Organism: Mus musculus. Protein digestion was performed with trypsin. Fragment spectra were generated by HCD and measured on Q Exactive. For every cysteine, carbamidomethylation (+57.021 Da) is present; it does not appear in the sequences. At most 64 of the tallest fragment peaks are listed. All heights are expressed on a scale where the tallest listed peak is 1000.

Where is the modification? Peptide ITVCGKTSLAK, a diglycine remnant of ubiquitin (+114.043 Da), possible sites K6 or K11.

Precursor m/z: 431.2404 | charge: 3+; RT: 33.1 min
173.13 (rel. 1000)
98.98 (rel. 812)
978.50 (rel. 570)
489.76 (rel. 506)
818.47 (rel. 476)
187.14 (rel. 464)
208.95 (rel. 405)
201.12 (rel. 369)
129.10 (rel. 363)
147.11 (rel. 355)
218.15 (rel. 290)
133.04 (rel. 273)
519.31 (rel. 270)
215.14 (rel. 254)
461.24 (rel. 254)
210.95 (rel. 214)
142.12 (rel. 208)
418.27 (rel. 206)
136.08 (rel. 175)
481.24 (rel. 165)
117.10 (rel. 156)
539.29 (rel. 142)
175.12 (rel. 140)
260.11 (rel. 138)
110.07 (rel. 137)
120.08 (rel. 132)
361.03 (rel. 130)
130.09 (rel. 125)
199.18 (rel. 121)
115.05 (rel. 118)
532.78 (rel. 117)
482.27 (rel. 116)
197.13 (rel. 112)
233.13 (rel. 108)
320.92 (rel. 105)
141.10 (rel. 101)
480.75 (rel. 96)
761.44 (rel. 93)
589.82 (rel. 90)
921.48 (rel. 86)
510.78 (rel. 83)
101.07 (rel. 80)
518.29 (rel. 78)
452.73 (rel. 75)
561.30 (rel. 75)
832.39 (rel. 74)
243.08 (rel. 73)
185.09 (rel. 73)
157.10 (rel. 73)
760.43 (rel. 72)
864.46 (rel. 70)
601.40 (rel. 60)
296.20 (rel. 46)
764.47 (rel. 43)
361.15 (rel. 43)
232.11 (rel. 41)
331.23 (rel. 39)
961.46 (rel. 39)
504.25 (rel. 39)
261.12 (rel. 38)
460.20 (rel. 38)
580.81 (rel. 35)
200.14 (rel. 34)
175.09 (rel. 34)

y1 at 147.11, y2 at 218.15 and y5 at 519.31 will fit K6 but will not fit K11. ITVCGK[GG]TSLAK, with K6 as the site.

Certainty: 99%
Interpreted peaks: 129.10 y1-H2O, 130.09 y1-NH3, 133.04 C(cam) immonium, 147.11 y1, 187.14 a2, 197.13 b2-H2O, 200.14 y2-H2O, 201.12 y2-NH3, 215.14 b2, 218.15 y2, 232.11 int VC-CO, 260.11 int VC, 296.20 b3-H2O, 331.23 y3, 361.15 int TVC, 418.27 y4, 460.20 int CGK[GG], 480.75 y8-H2O++, 481.24 b8++, 489.76 y8++, 519.31 y5, 539.29 y9++, 580.81 y10-H2O++, 589.82 y10++, 761.44 y6, 818.47 y7, 978.50 y8